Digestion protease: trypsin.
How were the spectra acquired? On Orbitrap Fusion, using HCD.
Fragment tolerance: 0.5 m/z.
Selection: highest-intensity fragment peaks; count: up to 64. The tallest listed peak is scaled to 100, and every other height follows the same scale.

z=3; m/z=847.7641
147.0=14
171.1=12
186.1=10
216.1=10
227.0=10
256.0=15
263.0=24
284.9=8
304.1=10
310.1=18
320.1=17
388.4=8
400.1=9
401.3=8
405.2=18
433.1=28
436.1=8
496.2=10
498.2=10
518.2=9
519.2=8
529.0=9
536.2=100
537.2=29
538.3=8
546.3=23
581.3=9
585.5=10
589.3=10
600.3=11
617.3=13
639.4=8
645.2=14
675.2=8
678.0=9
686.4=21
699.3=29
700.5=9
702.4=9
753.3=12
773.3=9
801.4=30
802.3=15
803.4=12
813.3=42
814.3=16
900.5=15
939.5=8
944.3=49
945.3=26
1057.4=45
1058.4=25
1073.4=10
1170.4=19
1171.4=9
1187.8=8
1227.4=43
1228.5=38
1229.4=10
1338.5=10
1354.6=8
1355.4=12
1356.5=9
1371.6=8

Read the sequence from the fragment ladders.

The neutral mass calculated from the precursor m/z 847.7641 and charge 3+ is 2540.270 Da.

y series, reading in from the C-terminus, initial value water plus a proton (19.018):
y1 147.0: +128.0 = K/Q
y2 310.1: +163.1 = Y
y4 536.2: +226.1 = a gap consistent with E + P, or L/I + L/I
y5 699.3: +163.1 = Y
y6 813.3: +114.0 = N
y7 944.3: +131.0 = M
y8 1057.4: +113.1 = L/I
y9 1170.4: +113.0 = L/I
y10 1227.4: +57.0 = G
MH+ minus the last y ion: 1313.9 = unidentified residues

b series, N-terminal residue first, counted from a proton (1.007):
b2 263.0: +262.0 = a gap consistent with D + F, or D + M(+15.99), or M + M, or V + Y
b3 320.1: +57.1 = G
b4 433.1: +113.0 = L/I
b5 546.3: +113.2 = L/I
b6 645.2: +98.9 = V
b7 702.4: +57.2 = G
b8 801.4: +99.0 = V
b9 900.5: +99.1 = V
b(n) 1371.6: +471.1 = unidentified residues

Joining the ladders at b 900.5 and y 1227.4: 414.4 = unidentified residues

Putting the steps together: {262.0}GLLVGVV{414.4}GLLMNY{226.1}Y(K/Q). This is not a full sequence. Each L may be isoleucine.

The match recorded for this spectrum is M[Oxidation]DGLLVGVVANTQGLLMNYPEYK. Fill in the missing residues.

M[Oxidation]D weighs 262.062, for the gap of 262.0.
ANTQ weighs 414.186, for the gap of 414.4.
PE weighs 226.095, for the gap of 226.1.
The whole peptide comes to 2540.265 Da, against 2540.270 measured.

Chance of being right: 0.99
Peak annotations: y1 (147.0), b2 (263.0), y2 (310.1), b3 (320.1), b4 (433.1), y4-H2O or a5 (518.2), y4 (536.2), y4 isotope (537.2), b5 (546.3), a6 (617.3), b6 (645.2), b14++ (686.4), y5 (699.3), y5 isotope (700.5), b7 (702.4), b8 (801.4), b8 isotope (802.3), y6 (813.3), y6 isotope (814.3), b9 (900.5), y7 (944.3), y7 isotope (945.3), y8 (1057.4), y8 isotope (1058.4), y9 (1170.4), y9 isotope (1171.4), y10 (1227.4), y10 isotope (1228.5), b14 (1371.6)